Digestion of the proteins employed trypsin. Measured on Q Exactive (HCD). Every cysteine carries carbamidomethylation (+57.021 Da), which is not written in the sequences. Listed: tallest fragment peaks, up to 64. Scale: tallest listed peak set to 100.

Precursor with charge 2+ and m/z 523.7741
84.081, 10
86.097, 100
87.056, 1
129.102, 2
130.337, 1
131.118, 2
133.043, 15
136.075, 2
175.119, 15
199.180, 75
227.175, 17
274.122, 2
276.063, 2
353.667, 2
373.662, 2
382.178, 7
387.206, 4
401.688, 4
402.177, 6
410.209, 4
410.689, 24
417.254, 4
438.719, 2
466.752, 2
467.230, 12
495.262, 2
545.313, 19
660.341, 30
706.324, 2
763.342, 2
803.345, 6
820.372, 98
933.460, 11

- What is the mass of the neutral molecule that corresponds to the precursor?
  Computed: 1045.534 Da. Method: (m/z − 1.00728) × 2.

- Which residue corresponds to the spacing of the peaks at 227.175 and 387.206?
  Observed difference: 160.031. Matching residue: cysteine (C) with carbamidomethylation. Residue mass: 160.031.

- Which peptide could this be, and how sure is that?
  LLCDQK[GG]R - high, 99%

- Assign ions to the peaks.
  y1 175.119
y2 417.254
y3 545.313
y4 660.341
y5 820.372
y5^2 410.689
y6 933.460
y6^2 467.230
b2 227.175
b3 387.206
y5-17 803.345
y5-18^2 401.688
y5-17^2 402.177
a2 199.180
int. LC 274.122
int. CD 276.063
imm(L/I) 86.097
imm(C(cam)) 133.043

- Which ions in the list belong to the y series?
  y1, y2, y3, y4, y5 and y6.

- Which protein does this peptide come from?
  Nuclear pore complex protein Nup88 (Nup88, Q8CEC0), residues 599 to 605.

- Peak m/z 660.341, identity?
  m/z 660.341 is identified as y4, representing the last 4 residues (DQKR), charge 1+.